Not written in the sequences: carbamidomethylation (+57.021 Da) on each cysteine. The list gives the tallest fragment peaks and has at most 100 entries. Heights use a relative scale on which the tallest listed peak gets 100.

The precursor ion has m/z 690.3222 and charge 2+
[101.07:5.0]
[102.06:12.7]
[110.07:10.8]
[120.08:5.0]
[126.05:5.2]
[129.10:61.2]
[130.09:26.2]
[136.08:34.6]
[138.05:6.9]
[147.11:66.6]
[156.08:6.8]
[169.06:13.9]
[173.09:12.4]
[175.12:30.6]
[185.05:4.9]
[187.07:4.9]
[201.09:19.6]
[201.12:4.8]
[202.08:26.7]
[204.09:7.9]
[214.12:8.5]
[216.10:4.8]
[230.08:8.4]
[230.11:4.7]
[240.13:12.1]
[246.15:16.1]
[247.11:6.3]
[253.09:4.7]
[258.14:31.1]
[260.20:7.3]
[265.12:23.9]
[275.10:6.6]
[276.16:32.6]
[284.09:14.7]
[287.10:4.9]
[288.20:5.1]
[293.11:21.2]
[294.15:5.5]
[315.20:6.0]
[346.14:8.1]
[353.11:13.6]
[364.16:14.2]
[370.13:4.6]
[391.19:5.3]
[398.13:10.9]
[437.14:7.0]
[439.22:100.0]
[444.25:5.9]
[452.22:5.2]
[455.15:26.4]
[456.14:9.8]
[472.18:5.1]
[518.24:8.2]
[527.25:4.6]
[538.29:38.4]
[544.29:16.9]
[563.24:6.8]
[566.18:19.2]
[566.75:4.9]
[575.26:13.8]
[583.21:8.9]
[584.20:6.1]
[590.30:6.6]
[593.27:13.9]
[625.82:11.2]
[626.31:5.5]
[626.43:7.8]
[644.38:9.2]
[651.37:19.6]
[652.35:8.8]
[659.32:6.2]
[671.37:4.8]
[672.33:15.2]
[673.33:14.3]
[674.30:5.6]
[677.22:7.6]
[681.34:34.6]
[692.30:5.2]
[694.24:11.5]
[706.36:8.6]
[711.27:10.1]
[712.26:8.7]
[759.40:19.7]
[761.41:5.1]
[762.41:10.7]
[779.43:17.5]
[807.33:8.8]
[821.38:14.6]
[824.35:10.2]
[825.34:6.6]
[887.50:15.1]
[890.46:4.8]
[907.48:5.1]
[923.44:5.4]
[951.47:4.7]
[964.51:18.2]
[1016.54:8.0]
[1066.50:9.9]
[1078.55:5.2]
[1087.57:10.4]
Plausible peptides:
1. EGDNGQQLVYEK [very high]
Modified residues: none; Molecular formula: C58H90N16O23; Calculated monoisotopic mass: 1378.6365 Da; Mass error: -4.8 ppm; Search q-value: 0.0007; From protein: Uridine kinase-like protein 4 (UKL4, O65583); Residues: 362-373; Species: Arabidopsis thaliana; Neutral mass: 1378.630 Da; Stretches of unproven order: E1-G2
Explained peaks:
147.11: y1
276.16: y2
439.22: y3
538.29: y4
651.37: y5
779.43: y6
907.48: y7
964.51: y8
1078.55: y9
187.07: b2
129.10: y1-H2O
130.09: y1-NH3
258.14: y2-H2O
761.41: y6-H2O
762.41: y6-NH3
890.46: y7-NH3
169.06: b2-H2O
284.09: b3-H2O
398.13: b4-H2O
455.15: b5-H2O
583.21: b6-H2O
584.20: b6-NH3
711.27: b7-H2O
712.26: b7-NH3
824.35: b8-H2O
825.34: b8-NH3
102.06: a1
202.08: int. DN-CO
230.08: int. DN
287.10: int. GDN
101.07: imm(Q)
136.08: imm(Y)
Looks chimeric with: EYAEKDNELIR/2 at m/z 690.35, with y1 175.12, y2 288.20, b2 293.11, y6 759.40, y7 887.50, y8 1016.54, y9 1087.57

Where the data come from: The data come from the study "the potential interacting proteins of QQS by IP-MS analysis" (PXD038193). The specimen is from Arabidopsis thaliana. The sample: material: anthers; time: flower stage 12-15; genotype: QQS overexpression (35S:QQS-GFP); extract: anti-GFP immunoprecipitation. The digest was prepared with trypsin. Instrument and fragmentation method: LTQ, HCD.